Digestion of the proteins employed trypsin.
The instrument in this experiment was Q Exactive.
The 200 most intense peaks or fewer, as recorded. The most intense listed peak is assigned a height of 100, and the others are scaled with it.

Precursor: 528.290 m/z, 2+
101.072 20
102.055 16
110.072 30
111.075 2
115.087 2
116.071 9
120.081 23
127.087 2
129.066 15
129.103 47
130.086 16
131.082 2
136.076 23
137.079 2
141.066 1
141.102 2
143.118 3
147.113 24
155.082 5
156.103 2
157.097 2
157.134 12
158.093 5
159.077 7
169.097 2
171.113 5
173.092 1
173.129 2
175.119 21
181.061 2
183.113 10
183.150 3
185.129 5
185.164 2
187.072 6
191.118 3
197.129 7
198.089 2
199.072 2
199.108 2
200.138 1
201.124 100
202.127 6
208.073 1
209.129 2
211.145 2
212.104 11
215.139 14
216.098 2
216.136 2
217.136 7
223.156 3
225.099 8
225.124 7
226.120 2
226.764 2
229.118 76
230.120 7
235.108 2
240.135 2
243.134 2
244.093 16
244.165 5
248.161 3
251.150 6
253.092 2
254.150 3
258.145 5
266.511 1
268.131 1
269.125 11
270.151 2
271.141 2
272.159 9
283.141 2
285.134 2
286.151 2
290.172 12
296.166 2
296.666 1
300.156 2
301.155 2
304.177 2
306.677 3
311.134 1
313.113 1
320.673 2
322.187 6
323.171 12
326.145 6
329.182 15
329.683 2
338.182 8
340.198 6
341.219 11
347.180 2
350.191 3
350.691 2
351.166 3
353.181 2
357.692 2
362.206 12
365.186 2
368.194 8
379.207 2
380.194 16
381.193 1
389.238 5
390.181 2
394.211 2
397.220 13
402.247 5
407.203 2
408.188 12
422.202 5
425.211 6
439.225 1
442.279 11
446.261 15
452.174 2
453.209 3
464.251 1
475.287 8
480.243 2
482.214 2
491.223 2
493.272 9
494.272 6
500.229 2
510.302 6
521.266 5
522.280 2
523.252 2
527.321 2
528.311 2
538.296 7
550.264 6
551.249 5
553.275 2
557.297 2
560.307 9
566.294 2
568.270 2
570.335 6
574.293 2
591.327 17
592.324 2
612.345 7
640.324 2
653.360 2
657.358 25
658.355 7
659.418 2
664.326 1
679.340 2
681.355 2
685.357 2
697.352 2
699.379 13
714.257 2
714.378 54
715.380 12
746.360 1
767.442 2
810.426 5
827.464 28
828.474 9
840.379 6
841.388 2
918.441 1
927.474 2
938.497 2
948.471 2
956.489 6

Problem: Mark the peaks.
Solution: 102.06 [E immonium], 129.10 [y1-H2O], 130.09 [y1-NH3], 147.11 [y1], 201.12 [a2], 202.13 [a2 iso1], 229.12 [b2], 230.12 [b2 iso1], 269.13 [internal GPN], 271.14 [internal NGV], 272.16 [y2-H2O], 290.17 [y2], 300.16 [internal ELG], 320.67 [y6-NH3++], 326.15 [internal GPNG], 329.18 [y6++], 329.68 [y6++ iso1], 357.69 [y7++], 368.19 [internal PNGV], 389.24 [y3], 446.26 [y4], 560.31 [y5], 640.32 [y6-NH3], 657.36 [y6], 697.35 [y7-NH3], 714.38 [y7], 715.38 [y7 iso1], 810.43 [y8-NH3], 827.46 [y8], 828.47 [y8 iso1], 938.50 [y9-H2O]

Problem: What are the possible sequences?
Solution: VELGPNGVE[Methyl]K
Chance of being right: 0.90